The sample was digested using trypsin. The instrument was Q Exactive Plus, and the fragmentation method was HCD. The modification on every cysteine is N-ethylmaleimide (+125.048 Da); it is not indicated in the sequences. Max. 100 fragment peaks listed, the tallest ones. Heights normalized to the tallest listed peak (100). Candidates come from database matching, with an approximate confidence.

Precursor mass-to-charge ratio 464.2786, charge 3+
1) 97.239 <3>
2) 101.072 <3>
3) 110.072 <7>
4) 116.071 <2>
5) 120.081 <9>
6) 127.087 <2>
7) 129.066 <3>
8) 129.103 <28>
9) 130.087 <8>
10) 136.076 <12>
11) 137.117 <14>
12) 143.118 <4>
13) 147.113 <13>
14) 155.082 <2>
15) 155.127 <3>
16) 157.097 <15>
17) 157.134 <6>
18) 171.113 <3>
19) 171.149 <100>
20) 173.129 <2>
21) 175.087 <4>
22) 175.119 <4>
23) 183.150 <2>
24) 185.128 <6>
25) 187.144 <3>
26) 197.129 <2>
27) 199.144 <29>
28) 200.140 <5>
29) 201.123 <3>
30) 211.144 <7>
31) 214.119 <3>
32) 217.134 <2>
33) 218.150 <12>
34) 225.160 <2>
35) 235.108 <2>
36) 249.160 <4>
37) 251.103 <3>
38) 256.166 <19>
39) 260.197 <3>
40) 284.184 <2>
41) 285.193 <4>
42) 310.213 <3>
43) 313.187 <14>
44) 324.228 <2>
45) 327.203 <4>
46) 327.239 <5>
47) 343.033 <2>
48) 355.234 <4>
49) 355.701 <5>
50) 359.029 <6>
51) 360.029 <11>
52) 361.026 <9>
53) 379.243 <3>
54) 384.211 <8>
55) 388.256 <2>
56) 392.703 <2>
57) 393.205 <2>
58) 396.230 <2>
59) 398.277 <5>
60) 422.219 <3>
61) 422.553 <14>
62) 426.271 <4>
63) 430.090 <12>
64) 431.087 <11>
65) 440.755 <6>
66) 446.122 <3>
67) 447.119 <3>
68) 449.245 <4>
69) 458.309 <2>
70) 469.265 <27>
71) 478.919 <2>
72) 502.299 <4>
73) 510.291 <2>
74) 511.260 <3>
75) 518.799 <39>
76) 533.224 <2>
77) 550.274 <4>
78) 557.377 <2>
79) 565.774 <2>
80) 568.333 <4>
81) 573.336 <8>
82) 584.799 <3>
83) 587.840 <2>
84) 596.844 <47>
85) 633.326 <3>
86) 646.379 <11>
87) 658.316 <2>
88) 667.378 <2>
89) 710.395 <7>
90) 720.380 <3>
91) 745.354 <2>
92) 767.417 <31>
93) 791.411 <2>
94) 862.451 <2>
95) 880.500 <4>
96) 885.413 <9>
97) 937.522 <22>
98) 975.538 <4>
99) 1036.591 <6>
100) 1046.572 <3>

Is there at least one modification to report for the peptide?
No, none to report.

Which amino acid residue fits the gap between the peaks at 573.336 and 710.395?
The separation is 137.059, consistent with histidine (H) at residue mass 137.059.

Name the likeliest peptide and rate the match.
VVGVVGIGHANGIAK (confident)

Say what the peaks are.
m/z 110.07: immonium H
m/z 129.10: y_1-H2O
m/z 130.09: y_1-NH3
m/z 143.12: internal-GI-CO
m/z 147.11: y_1
m/z 157.10: internal-VG
m/z 157.13: internal-IA-CO
m/z 171.11: internal-GI
m/z 171.15: a_2
m/z 185.13: internal-IA
m/z 199.14: b_2
m/z 200.14: y_2-H2O
m/z 201.12: y_2-NH3
m/z 218.15: y_2
m/z 256.17: b_3
m/z 313.19: internal-GVVG
m/z 327.20: internal-VGIG
m/z 327.24: a_4
m/z 355.23: b_4
m/z 355.70: y_7^2
m/z 384.21: y_8^2
m/z 388.26: y_4
m/z 440.76: y_9^2
m/z 469.27: y_10^2
m/z 502.30: y_5
m/z 510.29: y_11-NH3^2
m/z 518.80: y_11^2
m/z 568.33: y_12^2
m/z 573.34: y_6
m/z 596.84: y_13^2
m/z 646.38: y_14^2
m/z 710.40: y_7
m/z 767.42: y_8
m/z 880.50: y_9
m/z 937.52: y_10
m/z 1036.59: y_11

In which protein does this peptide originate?
RE12073p (Trabd, Q9VG01), residues 464 to 478.

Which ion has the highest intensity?
The annotation at m/z 171.149 is a_2, which stands for the first 2 residues (VV), charge 1+, minus CO.